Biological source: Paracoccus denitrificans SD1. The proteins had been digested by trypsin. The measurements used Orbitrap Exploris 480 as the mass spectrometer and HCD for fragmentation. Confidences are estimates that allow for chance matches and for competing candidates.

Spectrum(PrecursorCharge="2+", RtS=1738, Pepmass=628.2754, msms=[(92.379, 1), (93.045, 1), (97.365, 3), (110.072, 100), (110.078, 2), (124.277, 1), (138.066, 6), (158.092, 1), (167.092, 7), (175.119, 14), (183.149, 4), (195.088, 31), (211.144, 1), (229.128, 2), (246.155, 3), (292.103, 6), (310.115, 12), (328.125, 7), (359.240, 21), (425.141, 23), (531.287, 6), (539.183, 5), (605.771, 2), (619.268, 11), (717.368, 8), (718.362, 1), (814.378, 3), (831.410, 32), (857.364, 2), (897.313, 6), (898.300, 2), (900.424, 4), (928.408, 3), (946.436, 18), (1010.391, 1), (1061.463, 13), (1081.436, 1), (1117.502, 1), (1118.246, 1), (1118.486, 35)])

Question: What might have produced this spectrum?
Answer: HGDN[+0.9840]NWGDIAR - very high

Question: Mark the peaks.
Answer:
- 110.072: imm. H
- 158.092: y1-NH3
- 167.092: a2
- 175.119: y1
- 195.088: b2
- 229.128: y2-NH3
- 246.155: y2
- 292.103: b3-H2O
- 310.115: b3
- 359.240: y3
- 425.141: b4
- 531.287: y5
- 539.183: b5
- 619.268: prec-H2O^2
- 717.368: y6
- 814.378: y7-NH3
- 831.410: y7
- 897.313: b8
- 946.436: y8
- 1010.391: b9
- 1061.463: y9
- 1081.436: b10
- 1118.486: y10